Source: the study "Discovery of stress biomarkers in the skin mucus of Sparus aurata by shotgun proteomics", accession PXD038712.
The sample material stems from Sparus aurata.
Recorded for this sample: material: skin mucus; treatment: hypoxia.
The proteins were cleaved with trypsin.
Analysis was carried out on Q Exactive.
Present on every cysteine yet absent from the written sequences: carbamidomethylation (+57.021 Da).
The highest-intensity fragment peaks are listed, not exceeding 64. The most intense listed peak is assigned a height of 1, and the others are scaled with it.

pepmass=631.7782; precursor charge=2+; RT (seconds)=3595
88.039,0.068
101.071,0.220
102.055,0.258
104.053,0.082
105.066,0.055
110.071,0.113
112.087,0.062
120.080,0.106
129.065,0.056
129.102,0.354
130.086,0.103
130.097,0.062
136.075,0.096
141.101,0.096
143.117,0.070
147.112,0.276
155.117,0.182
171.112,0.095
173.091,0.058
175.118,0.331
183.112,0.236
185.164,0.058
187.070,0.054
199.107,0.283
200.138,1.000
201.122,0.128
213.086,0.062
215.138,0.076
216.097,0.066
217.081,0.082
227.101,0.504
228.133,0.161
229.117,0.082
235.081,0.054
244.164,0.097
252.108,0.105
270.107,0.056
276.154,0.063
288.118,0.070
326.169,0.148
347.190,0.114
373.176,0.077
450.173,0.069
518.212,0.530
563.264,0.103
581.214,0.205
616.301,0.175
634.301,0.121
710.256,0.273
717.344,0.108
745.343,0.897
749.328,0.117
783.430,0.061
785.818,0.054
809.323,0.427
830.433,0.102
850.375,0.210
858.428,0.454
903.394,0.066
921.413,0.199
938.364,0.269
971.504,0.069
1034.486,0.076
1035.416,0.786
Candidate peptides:
#1 NLPEVEMCDR [99%]
Modified residues: only the fixed ones
Error: -1.0 ppm
Share of listed intensity explained: 40%
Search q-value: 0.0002
Protein match: Ras suppressor protein 1 (RSU1, A0A671X8S8)
Location: 26-35
Measured neutral mass: 1261.542 Da
Order not fixed by the main ion series: N1-L2, C8-D9
Fragment assignments: D immonium at 88.039 | E immonium at 102.055 | M immonium at 104.053 | R-NH3 immonium at 112.087 | y1 at 175.118 | a2 at 200.138 | b2 at 228.133 | internal PEV at 326.169 | y3 at 450.173 | y8²⁺ at 518.212 | y4 at 581.214 | y5 at 710.256 | y6 at 809.323 | y7 at 938.364 | y8 at 1035.416